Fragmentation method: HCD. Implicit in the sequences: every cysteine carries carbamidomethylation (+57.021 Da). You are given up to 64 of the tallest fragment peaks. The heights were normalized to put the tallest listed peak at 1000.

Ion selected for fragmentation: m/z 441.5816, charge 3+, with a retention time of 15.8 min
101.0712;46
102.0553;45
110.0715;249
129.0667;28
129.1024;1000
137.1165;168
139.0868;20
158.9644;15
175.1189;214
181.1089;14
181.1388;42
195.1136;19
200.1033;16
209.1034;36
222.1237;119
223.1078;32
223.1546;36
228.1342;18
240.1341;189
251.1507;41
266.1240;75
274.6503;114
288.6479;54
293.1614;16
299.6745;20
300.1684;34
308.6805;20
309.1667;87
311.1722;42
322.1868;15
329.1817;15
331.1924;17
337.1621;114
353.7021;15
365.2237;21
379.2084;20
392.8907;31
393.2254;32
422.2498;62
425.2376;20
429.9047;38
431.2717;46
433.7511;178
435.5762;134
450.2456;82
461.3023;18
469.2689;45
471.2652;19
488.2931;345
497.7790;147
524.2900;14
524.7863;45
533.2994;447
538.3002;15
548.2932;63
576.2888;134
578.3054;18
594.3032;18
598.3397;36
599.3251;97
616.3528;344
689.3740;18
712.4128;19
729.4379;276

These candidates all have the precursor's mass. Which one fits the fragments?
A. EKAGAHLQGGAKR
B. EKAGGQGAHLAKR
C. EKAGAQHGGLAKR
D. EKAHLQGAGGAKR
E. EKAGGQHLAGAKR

Answer: A
The counts of b and y ions that match are 13 for A, 5 for B, 6 for C, 8 for D and 6 for E.

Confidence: firm
Fragment ions: imm. Q at 101.0712, a1 at 102.0553, imm. H at 110.0715, AG internal at 129.0667, y1 at 175.1189, AH-CO internal at 181.1089, AGA internal at 200.1033, AH internal at 209.1034, HL-CO internal at 223.1546, b2-H2O at 240.1341, HL internal at 251.1507, GAH internal at 266.1240, b6-H2O 2+ at 288.6479, y6-NH3 2+ at 300.1684, y6 2+ at 308.6805, b3-H2O at 311.1722, AHL internal at 322.1868, b3 at 329.1817, AGAH internal at 337.1621, y7 2+ at 365.2237, HLQ internal at 379.2084, y8-NH3 2+ at 425.2376, y4 at 431.2717, y8 2+ at 433.7511, precursor-H2O 3+ at 435.5762, AHLQ internal at 450.2456, y9 2+ at 469.2689, y5-NH3 at 471.2652, y5 at 488.2931, y10 2+ at 497.7790, y11-NH3 2+ at 524.7863, y11 2+ at 533.2994, b6-H2O at 576.2888, b6 at 594.3032, y6-NH3 at 599.3251, y6 at 616.3528, b7-H2O at 689.3740, y7-NH3 at 712.4128, y7 at 729.4379